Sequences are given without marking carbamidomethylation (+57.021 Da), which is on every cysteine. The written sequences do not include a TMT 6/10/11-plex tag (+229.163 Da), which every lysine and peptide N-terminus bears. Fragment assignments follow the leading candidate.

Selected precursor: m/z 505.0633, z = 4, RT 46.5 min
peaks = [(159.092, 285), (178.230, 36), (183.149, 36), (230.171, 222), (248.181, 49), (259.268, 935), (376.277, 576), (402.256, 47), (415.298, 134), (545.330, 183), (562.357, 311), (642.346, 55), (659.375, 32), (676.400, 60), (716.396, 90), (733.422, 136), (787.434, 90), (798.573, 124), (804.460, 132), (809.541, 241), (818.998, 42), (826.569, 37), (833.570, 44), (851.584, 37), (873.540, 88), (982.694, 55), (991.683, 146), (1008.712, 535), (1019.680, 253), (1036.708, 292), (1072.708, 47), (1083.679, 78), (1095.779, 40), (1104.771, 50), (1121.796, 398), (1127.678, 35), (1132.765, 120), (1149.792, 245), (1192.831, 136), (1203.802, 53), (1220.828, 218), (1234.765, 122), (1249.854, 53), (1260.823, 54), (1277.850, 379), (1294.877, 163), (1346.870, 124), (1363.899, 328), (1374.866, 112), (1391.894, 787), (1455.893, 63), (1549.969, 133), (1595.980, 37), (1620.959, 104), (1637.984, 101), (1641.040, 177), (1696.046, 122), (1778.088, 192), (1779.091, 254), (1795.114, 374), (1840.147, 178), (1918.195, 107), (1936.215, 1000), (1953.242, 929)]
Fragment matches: 376.277 = y(1) | 562.357 = y(2) | 676.400 = y(3) | 733.422 = y(4) | 804.460 = y(5) | 1127.678 = y(8) | 1641.040 = y(10) | 1455.893 = b(9) | 545.330 = y(2)-NH3 | 659.375 = y(3)-NH3 | 716.396 = y(4)-NH3 | 787.434 = y(5)-NH3 | 826.569 = b(3)-CH4SO | 873.540 = b(3)-NH3 | 1036.708 = b(5)-CH4SO | 1083.679 = b(5)-NH3 | 1149.792 = b(6)-CH4SO | 1220.828 = b(7)-CH4SO | 1277.850 = b(8)-CH4SO | 1391.894 = b(9)-CH4SO | 159.092 = immonium W | 230.171 = tag ion
Leading candidate: M(+15.99)RKPIIAGNWK
Certainty: near certain, 99%
PTMs: oxidation on M1 | Formula: C84[13C]12H160N21[15N]3O20S | Precursor mass error: -1.7 ppm | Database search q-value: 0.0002 | Protein: Triosephosphate isomerase (tpiA, P27876) | Location: 1-11 | Protein's organism: Bacillus subtilis

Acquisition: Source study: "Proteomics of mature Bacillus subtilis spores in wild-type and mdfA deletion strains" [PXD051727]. This sample is of Bacillus subtilis PY79 origin. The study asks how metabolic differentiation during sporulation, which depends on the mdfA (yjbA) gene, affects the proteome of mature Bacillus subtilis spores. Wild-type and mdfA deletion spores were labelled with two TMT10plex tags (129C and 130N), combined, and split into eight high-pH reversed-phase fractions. The sample: strain: PY79; material: mature spores; extract: high pH reversed-phase peptide fraction; fraction: 8. Cleaved with trypsin. MS instrument: Orbitrap Fusion.